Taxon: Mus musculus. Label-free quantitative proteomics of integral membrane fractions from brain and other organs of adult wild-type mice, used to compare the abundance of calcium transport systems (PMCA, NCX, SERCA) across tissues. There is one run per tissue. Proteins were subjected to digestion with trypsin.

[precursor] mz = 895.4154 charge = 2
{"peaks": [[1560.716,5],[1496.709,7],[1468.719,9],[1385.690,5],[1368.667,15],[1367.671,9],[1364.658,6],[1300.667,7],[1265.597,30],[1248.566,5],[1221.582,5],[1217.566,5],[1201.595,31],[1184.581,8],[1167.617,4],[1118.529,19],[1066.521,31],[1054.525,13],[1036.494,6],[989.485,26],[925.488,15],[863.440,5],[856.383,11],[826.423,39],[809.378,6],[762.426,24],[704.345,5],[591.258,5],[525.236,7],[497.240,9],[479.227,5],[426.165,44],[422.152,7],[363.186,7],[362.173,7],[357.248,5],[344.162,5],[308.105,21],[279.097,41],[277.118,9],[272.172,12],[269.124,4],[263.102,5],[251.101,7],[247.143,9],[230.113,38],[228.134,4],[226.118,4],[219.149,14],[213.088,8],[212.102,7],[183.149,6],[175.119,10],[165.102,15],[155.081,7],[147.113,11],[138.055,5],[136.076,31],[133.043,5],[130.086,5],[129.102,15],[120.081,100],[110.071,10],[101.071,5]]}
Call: YDFVFEYPRPVM(ox)PN
Assignment confidence: 80%
Also possible: YDFVFEYPRP(ox)VMPN (confidence 15%)
Positional isomers that this scan does not fully resolve.
Observed mass: 1788.816 Da
Matched peaks (first sequence):
y2 230.113
y7 826.423
y8 989.485
y9 1118.529
y10 1265.597
y11 1364.658
b2 279.097
b3 426.165
b4 525.236
b9 1217.566
b12 1560.716
y2-H2O 212.102
y2-NH3 213.088
y7-CH4SO 762.426
y8-CH4SO 925.488
y9-CH4SO 1054.525
y10-CH4SO 1201.595
y10-NH3 1248.566
y11-CH4SO 1300.667
b12-CH4SO 1496.709
a2 251.101
a4 497.240
FV-CO internal 219.149
FV internal 247.143
DF internal 263.102
FE internal 277.118
PVM(ox) internal 344.162
DFV internal 362.173
immonium F 120.081
immonium Y 136.076